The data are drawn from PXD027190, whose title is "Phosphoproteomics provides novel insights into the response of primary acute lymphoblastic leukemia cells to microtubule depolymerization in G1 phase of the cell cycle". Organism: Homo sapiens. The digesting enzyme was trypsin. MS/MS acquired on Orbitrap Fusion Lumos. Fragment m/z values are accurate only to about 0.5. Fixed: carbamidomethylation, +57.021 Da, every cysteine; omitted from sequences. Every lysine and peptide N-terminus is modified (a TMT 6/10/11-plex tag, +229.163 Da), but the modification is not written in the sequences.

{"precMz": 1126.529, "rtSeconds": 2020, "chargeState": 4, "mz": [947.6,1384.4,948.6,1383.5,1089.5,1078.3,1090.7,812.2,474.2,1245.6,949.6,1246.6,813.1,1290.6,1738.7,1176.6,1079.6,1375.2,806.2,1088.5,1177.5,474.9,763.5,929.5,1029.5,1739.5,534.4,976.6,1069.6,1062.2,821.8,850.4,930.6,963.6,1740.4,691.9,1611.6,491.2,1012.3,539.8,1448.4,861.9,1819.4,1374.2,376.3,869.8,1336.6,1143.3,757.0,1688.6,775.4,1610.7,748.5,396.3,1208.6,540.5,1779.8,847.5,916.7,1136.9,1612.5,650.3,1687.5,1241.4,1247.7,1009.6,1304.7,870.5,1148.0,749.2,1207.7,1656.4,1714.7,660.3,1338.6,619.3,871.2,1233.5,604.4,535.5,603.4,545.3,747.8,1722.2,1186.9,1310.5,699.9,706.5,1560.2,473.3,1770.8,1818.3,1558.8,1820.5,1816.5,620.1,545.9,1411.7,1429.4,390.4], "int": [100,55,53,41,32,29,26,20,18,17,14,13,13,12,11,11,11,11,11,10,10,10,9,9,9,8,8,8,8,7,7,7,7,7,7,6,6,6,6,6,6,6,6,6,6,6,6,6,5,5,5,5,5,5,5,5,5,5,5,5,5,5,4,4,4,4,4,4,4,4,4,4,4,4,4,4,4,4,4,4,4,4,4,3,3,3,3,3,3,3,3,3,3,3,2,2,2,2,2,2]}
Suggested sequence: NQMGDSNISS(+79.97)PGLQPSTQLSNLGSTETLEEMPSGSQDK (prob. 0.85); alternatively NQMGDSNIS(+79.97)SPGLQPSTQLSNLGSTETLEEMPSGSQDK (prob. 0.10)
The fragments leave the site open.
Mods: phosphorylation on S10
Monoisotopic mass: 4502.0872 Da
Intensity explained: 46%
Stretches of unproven order: N1-M3, S6-N7, S9-L13, P15-L28
Fragment matches (top candidate): 376.3 -> y1, 491.2 -> y2, 619.3 -> y3, 706.5 -> y4, 763.5 -> y5, 850.4 -> y6, 947.6 -> y7, 539.8 -> y8(2+), 1207.7 -> y9, 1336.6 -> y10, 1383.5 -> y24(2+), 603.4 -> b3, 660.3 -> b4, 775.4 -> b5, 976.6 -> b7, 1089.5 -> b8, 1610.7 -> b13, 1738.7 -> b14, 473.3 -> y2-H2O, 929.5 -> y7-H2O, 1245.6 -> b10-H3PO4, 474.2 -> y2-NH3 or y7(2+), 930.6 -> y7-H2O isotope, 948.6 -> y7 isotope, 1090.7 -> b8 isotope, 1246.6 -> b10-H3PO4 isotope, 1739.5 -> b14 isotope